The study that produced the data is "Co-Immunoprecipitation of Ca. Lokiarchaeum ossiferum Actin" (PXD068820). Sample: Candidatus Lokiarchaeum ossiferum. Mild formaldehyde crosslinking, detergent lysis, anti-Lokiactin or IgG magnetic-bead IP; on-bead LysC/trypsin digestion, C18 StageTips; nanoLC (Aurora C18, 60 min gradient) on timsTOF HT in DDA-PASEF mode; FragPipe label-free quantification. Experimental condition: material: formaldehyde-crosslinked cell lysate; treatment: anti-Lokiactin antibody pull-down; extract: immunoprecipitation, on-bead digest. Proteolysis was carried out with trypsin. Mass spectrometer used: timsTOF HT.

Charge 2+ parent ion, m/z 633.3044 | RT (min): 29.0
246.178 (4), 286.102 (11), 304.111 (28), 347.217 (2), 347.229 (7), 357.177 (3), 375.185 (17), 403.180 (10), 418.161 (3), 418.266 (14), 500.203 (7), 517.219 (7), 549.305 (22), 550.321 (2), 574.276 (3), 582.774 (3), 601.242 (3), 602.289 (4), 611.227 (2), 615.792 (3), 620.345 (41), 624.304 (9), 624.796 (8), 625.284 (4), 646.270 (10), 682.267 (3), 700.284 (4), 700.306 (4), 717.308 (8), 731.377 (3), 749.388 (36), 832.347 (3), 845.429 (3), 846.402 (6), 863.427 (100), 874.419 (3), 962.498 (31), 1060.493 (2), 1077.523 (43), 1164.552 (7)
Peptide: TSDVNEAMATVK
Estimated probability: 99%
Mods: none | Calculated monoisotopic mass: 1264.5969 Da | Backbone bonds with an ion: 10 of 11 | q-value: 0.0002 | From protein: Tubulin-like protein CetZ (NEF87_000710, A0ABY6HLN7) | Residues: 319-330 | Organism: Candidatus Lokiarchaeum
Labelled peaks: 246.18 is y2; 286.10 is b3-H2O; 304.11 is b3; 347.23 is y3; 375.19 is a4; 403.18 is b4; 418.27 is y4; 500.20 is b5-NH3; 517.22 is b5; 549.31 is y5; 574.28 is y11-NH3²⁺; 582.77 is y11²⁺; 620.35 is y6; 624.30 is parent-H2O²⁺; 624.80 is parent-NH3²⁺; 646.27 is b6; 700.28 is b7-NH3; 717.31 is b7; 731.38 is y7-H2O; 749.39 is y7; 845.43 is y8-H2O; 846.40 is y8-NH3; 863.43 is y8; 962.50 is y9; 1060.49 is y10-NH3; 1077.52 is y10; 1164.55 is y11